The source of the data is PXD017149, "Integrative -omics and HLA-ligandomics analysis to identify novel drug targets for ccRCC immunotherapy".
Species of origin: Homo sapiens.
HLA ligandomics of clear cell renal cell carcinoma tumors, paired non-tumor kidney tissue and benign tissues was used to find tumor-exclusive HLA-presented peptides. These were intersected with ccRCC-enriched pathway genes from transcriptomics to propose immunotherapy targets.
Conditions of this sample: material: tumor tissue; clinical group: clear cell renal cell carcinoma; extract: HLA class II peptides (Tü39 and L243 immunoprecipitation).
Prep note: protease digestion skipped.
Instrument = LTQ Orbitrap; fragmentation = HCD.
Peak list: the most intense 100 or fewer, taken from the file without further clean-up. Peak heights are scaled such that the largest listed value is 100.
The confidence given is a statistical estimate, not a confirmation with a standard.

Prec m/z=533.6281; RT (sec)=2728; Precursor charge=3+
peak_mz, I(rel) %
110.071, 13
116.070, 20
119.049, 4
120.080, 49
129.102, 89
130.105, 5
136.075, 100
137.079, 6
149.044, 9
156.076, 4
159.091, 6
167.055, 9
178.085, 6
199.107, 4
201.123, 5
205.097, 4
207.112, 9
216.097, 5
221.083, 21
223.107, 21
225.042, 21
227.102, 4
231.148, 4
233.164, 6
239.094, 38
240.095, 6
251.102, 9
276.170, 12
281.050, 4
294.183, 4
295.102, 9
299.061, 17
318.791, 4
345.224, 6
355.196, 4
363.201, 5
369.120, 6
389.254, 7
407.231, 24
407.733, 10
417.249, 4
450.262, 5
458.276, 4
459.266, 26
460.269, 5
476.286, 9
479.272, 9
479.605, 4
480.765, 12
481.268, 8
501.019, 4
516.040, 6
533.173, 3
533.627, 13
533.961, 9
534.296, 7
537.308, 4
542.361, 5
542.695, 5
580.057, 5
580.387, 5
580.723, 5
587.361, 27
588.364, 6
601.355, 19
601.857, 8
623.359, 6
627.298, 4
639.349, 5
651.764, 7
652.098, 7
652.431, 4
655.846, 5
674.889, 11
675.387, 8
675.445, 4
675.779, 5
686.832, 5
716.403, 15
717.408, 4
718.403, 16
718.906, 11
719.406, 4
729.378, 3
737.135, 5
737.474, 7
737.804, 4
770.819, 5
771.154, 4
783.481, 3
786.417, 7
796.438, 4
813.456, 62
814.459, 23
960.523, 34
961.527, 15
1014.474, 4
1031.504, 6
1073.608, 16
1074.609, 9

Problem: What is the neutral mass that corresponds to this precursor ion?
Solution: Using (m/z − 1.00728) × 3, the mass is 1597.862 Da.

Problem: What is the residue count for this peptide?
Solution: It has 13 residues.

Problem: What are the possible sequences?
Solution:
  YSFKIFPEKNIRG (99%)

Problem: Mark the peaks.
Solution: {"120.08": "imm F", "136.08": "imm Y", "137.08": "imm Y isotope", "199.11": "int. PE-28", "223.11": "a2", "227.10": "int. PE", "251.10": "b2", "276.17": "int. FK", "294.18": "y5(2+)", "345.22": "y3", "355.20": "int. PEK", "363.20": "int. SFK", "389.25": "int. FKI", "407.23": "y7(2+)", "407.73": "y7(2+) isotope", "450.26": "y11(3+)", "459.27": "y4", "460.27": "y4 isotope", "476.29": "int. SFKI", "479.27": "y12(3+)", "479.61": "y12(3+) isotope", "480.77": "y8(2+)", "481.27": "y8(2+) isotope", "533.63": "parent(3+)", "533.96": "parent(3+) isotope", "534.30": "parent(3+) 2nd isotope", "537.31": "y9(2+)", "587.36": "y5", "588.36": "y5 isotope", "601.36": "y10(2+)", "601.86": "y10(2+) isotope", "639.35": "b5", "674.89": "y11(2+)", "675.39": "y11(2+) isotope", "716.40": "y6", "717.41": "y6 isotope", "718.40": "y12(2+)", "718.91": "y12(2+) isotope", "719.41": "y12(2+) 2nd isotope", "786.42": "b6", "813.46": "y7", "814.46": "y7 isotope", "960.52": "y8", "961.53": "y8 isotope", "1073.61": "y9", "1074.61": "y9 isotope"}